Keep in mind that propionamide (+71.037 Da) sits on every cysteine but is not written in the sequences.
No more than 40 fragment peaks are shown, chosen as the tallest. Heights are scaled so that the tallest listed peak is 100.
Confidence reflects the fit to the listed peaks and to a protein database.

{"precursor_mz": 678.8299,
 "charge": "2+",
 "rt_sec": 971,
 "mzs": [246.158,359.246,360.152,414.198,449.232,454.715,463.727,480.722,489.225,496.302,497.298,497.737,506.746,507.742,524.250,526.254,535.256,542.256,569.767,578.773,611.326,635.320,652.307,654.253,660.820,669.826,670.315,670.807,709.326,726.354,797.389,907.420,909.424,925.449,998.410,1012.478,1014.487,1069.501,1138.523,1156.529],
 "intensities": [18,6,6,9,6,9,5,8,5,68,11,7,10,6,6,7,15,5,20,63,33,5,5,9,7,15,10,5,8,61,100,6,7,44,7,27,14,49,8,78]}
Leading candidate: SLSGSQADDHIAR
How sure: 99%
Next best: none found
Mods: none
Formula: C54H89N19O22
Precursor mass error: +1.7 ppm
Explained intensity: 88%
Protein: Dihydropyrimidinase-related protein 4 (DPYSL4, O14531)
Location: 540-552
Protein's organism: Homo sapiens
Termini: one end was not made by the enzyme
What each peak is:
ion	m/z
y2	246.158
y3	359.246
y4	496.302
y5	611.326
y6	726.354
y7	797.389
y8	925.449
y9	1012.478
y9²⁺	506.746
y10	1069.501
y10²⁺	535.256
y11	1156.529
y11²⁺	578.773
y12²⁺	635.320
b10	998.410
y6-NH3	709.326
y8-NH3²⁺	454.715
y9-H2O²⁺	497.737
y10-H2O²⁺	526.254
y11-H2O	1138.523
y11-H2O²⁺	569.767
b5-H2O	414.198
b6-H2O	542.256
p-H2O²⁺	669.826
p-NH3²⁺	670.315
SGSQ internal	360.152

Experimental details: Derived from Homo sapiens. Sample conditions: material: cerebral cortex; clinical group: chronic traumatic encephalopathy; extract: sarkosyl-insoluble fraction. Proteins were digested with trypsin. Spectra were acquired on timsTOF Pro.